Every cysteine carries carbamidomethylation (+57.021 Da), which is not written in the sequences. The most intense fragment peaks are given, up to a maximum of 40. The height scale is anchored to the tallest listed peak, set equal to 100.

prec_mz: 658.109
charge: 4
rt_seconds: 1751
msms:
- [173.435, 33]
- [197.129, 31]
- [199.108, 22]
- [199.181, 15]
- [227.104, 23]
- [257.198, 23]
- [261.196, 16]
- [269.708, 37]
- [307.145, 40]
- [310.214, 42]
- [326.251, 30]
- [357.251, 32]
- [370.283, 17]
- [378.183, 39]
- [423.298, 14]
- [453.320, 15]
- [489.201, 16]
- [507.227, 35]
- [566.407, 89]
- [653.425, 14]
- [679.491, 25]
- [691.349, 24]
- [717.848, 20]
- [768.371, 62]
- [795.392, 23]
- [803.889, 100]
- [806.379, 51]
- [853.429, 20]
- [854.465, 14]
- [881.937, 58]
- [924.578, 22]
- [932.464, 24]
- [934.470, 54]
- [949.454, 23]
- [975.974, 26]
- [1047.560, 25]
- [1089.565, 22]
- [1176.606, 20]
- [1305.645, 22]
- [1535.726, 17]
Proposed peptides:
* KKPVIISTGVATEEEIKDAIEACK: 0.99
Elemental formula: C114H197N29O39S; Backbone bonds with an ion: 19 of 23; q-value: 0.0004; Source protein: Pseudaminic acid synthase (pseI, D5RFF8); Location: 304-327; Organism: Fusobacterium nucleatum; Precursor neutral mass: 2628.407 Da
Assigned peaks:
307.15	y2 +CK
378.18	y3 +A
507.23	y4 +E
691.35	y6 +AI
806.38	y7 +D
934.47	y8 +K
1047.56	y9 +I
1176.61	y10 +E
1305.65	y11 +E
717.85	y12 2+ +E
1535.73	y13 +T
768.37	y13 2+
803.89	y14 2+ +A
853.43	y15 2+ +V
881.94	y16 2+ +G
932.46	y17 2+ +T
975.97	y18 2+ +S
257.20	b2 +KK
453.32	b4 +PV
566.41	b5 +I
679.49	b6 +I
197.13	internal PV
310.21	internal PVI
423.30	internal PVII

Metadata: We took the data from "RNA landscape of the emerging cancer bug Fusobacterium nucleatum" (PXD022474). Source organism: Fusobacterium nucleatum subsp. nucleatum ATCC 23726. Conditions of this sample: strain: ATCC 23726. Digestion enzyme: trypsin. MS instrument: Orbitrap Fusion | fragmentation: HCD.